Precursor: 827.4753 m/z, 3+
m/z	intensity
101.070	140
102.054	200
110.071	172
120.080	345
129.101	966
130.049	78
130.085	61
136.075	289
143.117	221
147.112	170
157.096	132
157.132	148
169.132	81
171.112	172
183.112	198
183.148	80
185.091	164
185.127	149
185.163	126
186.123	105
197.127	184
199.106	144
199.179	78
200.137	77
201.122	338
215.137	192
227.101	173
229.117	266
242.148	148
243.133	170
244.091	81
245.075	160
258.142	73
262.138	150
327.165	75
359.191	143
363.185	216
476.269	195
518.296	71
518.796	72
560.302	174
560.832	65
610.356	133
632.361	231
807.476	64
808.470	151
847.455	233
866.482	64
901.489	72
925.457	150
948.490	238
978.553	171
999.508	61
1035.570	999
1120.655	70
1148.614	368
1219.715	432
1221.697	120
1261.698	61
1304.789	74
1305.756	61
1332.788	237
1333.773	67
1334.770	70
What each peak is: y1 = 147.11; y2 = 262.14; y3 = 363.19; y4 = 476.27; y6 = 632.36; y8 = 847.46; y9 = 948.49; y11 = 1148.61; y12 = 1261.70; b2 = 229.12; b7 = 808.47; b10++ = 518.30; b12 = 1219.72; b12++ = 610.36; b13 = 1332.79; y1-H2O = 129.10; y1-NH3 = 130.09; a1 = 102.05; a2 = 201.12; internal-GIA = 242.15; imm Q = 101.07; b10++ isotope = 518.80
Rank 1: EVPRVLNGLGIAIISTSQGVLTDK (very high, 98%)
PTMs: none
Formula: C109H190N30O35
Intensity explained: 45%
Cleavages seen: 12 of 23
Observed mass: 2479.404 Da

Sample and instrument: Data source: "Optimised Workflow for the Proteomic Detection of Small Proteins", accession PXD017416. Source organism: Bacillus subtilis subsp. subtilis str. 168. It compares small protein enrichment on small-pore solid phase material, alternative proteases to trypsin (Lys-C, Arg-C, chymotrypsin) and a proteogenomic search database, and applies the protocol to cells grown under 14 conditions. The sample: strain: 168 trp+; material: cells (intracellular proteins); extract: Lys-C digest; method: Q Exactive, HCD. Enzyme used for proteolysis: trypsin. The fragmentation method was HCD.